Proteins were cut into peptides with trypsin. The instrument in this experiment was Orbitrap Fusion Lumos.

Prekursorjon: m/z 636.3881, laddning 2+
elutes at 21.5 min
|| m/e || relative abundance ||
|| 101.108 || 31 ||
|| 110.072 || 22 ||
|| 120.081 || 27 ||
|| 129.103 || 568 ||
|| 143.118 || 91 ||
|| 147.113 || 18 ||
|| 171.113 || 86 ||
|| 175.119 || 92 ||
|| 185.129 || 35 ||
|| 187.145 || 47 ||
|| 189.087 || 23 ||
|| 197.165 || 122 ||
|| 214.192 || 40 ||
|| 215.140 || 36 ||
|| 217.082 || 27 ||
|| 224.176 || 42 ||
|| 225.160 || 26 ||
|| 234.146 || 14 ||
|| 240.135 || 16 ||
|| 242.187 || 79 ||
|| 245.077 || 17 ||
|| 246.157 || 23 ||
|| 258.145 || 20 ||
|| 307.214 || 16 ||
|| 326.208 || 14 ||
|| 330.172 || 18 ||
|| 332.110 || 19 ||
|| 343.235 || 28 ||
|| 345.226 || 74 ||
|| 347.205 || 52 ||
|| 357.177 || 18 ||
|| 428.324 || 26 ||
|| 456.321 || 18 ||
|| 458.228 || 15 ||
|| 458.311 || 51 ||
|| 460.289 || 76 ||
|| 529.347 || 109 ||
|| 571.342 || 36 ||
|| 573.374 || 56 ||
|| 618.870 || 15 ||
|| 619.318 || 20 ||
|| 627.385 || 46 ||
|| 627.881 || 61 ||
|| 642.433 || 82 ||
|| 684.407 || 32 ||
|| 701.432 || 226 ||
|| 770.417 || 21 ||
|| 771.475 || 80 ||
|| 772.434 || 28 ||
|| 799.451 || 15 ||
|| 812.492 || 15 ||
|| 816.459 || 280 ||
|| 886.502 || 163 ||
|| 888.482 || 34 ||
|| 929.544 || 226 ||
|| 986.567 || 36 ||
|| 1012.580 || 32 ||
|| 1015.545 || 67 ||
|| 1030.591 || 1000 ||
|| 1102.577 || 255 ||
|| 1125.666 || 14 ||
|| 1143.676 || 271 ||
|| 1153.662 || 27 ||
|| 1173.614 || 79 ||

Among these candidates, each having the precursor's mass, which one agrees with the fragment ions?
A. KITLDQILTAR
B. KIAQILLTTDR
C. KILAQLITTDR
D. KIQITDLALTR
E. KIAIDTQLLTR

Selected: A, KITLDQILTAR. For the b and y ions, the match counts are 15 for A, 4 for B, 4 for C, 7 for D and 4 for E.

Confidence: very strong
Fragment matches: y9+ at 1030.59; y7+ at 816.46; y10+ at 1143.68; y6+ at 701.43; y8+ at 929.54; y1+ at 175.12; b2+ at 242.19; y4+ at 460.29; parent-NH3++ at 627.88; y5+ at 573.37; y3+ at 347.21; int. IT-CO at 187.15; parent-H2O++ at 627.39; b2-H2O+ at 224.18; a2+ at 214.19; b5+ at 571.34; int. IT at 215.14; y6-NH3+ at 684.41; y9-H2O+ at 1012.58; a1+ at 101.11; b3+ at 343.24; b2-NH3+ at 225.16; a4+ at 428.32; y2+ at 246.16; int. LDQ at 357.18; b4+ at 456.32; int. TLDQ at 458.23; b7+ at 812.49; y10-H2O+ at 1125.67; b3-NH3+ at 326.21
Probable co-eluting peptide: VASEDELAIGLR/2 at m/z 636.84, with b2+ at 171.11; b3+ at 258.15; y3+ at 345.23; y4+ at 458.31; y5+ at 529.35; y6+ at 642.43; y7+ at 771.48; y8+ at 886.50; y9+ at 1015.55; y10+ at 1102.58; y11+ at 1173.61